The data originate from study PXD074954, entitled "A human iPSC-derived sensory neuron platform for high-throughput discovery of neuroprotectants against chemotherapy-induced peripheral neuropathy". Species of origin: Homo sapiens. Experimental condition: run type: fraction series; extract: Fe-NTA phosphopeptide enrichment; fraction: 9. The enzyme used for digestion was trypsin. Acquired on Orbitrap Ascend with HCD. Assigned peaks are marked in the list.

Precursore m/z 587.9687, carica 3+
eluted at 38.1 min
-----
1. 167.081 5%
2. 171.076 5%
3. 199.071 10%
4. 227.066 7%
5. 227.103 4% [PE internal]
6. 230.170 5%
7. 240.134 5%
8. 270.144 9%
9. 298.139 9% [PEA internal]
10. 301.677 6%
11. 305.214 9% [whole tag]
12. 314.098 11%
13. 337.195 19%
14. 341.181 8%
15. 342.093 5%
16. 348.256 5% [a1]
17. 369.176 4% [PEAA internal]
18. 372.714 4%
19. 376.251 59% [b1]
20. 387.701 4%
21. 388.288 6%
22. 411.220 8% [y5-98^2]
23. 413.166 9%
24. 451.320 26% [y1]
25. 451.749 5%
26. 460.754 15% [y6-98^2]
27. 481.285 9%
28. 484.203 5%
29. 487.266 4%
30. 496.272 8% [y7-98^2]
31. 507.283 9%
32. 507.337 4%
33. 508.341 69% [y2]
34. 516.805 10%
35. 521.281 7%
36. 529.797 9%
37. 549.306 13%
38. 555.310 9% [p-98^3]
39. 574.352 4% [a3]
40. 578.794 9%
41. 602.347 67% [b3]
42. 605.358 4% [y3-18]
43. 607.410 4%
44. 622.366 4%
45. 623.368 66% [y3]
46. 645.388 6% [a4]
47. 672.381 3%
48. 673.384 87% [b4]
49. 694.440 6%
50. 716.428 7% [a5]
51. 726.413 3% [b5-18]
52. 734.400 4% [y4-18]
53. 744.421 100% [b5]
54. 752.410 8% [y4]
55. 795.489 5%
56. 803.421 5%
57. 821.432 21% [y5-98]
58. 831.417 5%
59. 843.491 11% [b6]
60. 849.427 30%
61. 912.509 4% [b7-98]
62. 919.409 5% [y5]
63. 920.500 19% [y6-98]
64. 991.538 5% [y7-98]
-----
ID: [+304.2071]-APEAAVS[+79.9663]EDGK[+304.2071] - confident
Modifications: a TMTpro tag on the N-terminus, phosphorylation on S7 and a TMTpro tag on K11 | Monoisotopic mass: 1760.8843 Da | Precursor mass error: -0.0 ppm | Explained intensity: 71% | Backbone bonds with an ion: 9 of 10 | Species: Homo sapiens